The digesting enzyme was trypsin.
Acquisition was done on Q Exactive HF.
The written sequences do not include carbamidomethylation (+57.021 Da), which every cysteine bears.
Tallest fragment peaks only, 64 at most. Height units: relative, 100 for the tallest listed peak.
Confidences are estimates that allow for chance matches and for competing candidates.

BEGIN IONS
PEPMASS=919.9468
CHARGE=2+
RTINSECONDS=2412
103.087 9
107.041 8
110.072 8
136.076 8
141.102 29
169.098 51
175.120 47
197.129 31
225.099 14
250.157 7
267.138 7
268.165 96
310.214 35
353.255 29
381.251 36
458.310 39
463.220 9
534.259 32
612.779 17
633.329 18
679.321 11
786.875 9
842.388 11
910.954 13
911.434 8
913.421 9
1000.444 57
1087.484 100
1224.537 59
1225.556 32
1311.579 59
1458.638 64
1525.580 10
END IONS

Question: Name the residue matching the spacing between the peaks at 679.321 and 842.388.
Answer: The step is 163.067; tyrosine (Y) has residue mass 163.063 and matches it.

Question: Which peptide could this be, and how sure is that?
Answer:
#1 APVIFSHSSAYSVCASR | near certain, 99%

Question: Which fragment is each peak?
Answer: immonium H at 110.07 | immonium Y at 136.08 | a2 at 141.10 | b2 at 169.10 | y1 at 175.12 | internal PV at 197.13 | internal SH at 225.10 | b3-H2O at 250.16 | b3 at 268.17 | internal PVI at 310.21 | a4 at 353.26 | b4 at 381.25 | y11^2 at 612.78 | y6 at 679.32 | y7 at 842.39 | prec-H2O^2 at 910.95 | prec-NH3^2 at 911.43 | y8 at 913.42 | y9 at 1000.44 | y10 at 1087.48 | y11 at 1224.54 | y12 at 1311.58 | y13 at 1458.64

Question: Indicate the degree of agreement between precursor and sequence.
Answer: The expected m/z is 919.9463, making the error +0.5 ppm.

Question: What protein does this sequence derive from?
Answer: Dipeptidase 1 (DPEP1, P16444), residues 229 to 245.

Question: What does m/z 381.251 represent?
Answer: For m/z 381.251, the assignment is b4: the first 4 residues (APVI), charge 1+.

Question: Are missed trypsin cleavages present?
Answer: There are none.